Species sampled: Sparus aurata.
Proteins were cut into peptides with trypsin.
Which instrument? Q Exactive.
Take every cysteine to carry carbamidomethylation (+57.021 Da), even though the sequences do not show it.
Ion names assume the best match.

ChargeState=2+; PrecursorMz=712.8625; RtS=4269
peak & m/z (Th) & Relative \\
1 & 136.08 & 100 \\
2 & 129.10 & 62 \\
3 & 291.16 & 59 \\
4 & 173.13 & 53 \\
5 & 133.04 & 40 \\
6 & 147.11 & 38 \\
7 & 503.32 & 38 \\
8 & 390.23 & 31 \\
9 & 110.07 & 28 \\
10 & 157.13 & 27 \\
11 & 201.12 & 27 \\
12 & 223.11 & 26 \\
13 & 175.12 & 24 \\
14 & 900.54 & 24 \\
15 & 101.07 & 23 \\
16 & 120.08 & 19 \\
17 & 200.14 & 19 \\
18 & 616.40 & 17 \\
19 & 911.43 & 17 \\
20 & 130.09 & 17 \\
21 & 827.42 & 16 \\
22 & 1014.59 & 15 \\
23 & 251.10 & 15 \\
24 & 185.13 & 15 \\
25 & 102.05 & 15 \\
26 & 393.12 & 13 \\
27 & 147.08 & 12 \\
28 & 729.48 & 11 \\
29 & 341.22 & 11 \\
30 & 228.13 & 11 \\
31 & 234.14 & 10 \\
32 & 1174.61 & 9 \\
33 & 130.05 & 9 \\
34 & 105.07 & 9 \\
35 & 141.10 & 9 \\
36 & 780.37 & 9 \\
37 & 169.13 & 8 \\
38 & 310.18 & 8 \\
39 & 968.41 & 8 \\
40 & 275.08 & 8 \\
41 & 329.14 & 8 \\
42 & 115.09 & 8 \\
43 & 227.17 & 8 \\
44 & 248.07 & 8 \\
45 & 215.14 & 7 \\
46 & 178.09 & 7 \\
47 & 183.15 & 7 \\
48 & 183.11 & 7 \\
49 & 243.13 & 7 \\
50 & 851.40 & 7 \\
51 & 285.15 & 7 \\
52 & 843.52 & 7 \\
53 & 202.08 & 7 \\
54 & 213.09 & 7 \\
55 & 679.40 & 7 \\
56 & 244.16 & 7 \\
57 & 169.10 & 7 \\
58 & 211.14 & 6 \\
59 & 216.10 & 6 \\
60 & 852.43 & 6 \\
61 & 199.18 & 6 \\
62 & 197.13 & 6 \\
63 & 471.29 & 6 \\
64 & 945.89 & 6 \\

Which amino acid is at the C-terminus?
K (lysine).

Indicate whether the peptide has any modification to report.
No reportable modification.

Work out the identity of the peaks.
  129.10 y(1)-H2O
  130.09 y(1)-NH3
  133.04 C(cam) immonium
  136.08 Y immonium
  147.11 y(1)
  199.18 int. LI-CO
  200.14 int. NL-CO
  223.11 a(2)
  227.17 int. LI
  228.13 int. NL
  234.14 y(2)
  248.07 int. SC
  251.10 b(2)
  275.08 int. CN
  285.15 int. GNL
  291.16 y(3)
  341.22 int. NLI
  390.23 y(4)
  393.12 b(3)-H2O
  503.32 y(5)
  616.40 y(6)
  729.48 y(7)
  843.52 y(8)
  900.54 y(9)
  1014.59 y(10)
  1174.61 y(11)

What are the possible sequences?
YSCNGNLILVGSK, probability 99%

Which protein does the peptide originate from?
C3/C5 convertase (LOC115594248, A0A671VIF6), residues 188 to 200.